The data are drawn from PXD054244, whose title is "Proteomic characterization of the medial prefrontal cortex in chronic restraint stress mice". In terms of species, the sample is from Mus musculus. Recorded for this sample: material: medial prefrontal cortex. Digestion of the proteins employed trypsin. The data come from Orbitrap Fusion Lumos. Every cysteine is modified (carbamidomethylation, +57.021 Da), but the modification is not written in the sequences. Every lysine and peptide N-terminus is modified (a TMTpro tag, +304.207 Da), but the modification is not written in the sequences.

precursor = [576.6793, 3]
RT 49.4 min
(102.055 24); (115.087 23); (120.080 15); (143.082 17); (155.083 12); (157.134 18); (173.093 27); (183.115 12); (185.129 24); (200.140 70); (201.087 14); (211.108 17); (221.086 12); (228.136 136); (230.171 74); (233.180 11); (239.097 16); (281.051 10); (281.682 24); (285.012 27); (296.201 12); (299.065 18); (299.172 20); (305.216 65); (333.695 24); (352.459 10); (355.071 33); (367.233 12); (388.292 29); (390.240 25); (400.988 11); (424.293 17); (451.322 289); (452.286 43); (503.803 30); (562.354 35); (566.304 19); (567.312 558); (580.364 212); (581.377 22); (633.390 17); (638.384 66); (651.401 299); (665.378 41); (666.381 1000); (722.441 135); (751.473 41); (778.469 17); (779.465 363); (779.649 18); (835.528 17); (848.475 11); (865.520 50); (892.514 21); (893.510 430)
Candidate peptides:
  FDVINLAAEK - 99%
Formula: C67[13C]14H132N14[15N]4O22
Matched intensity: 87%
Bond coverage: 9 of 9
Stretches of unproven order: none
Labelled peaks: 102.055 -> imm E, 115.087 -> int(AA-CO), 120.080 -> imm F, 143.082 -> int(AA), 157.134 -> int(LA-CO), 173.093 -> int(AE-CO), 185.129 -> int(LA), 200.140 -> int(IN-CO), 201.087 -> int(AE), 228.136 -> int(IN), 281.682 -> y2-H2O++, 299.172 -> int(NLA), 305.216 -> intact tag, 424.293 -> a1, 451.322 -> y1, 452.286 -> b1, 562.354 -> y2-H2O, 567.312 -> b2, 580.364 -> y2, 633.390 -> y3-H2O, 638.384 -> a3, 651.401 -> y3, 666.381 -> b3, 722.441 -> y4, 751.473 -> a4, 779.465 -> b4, 835.528 -> y5, 893.510 -> b5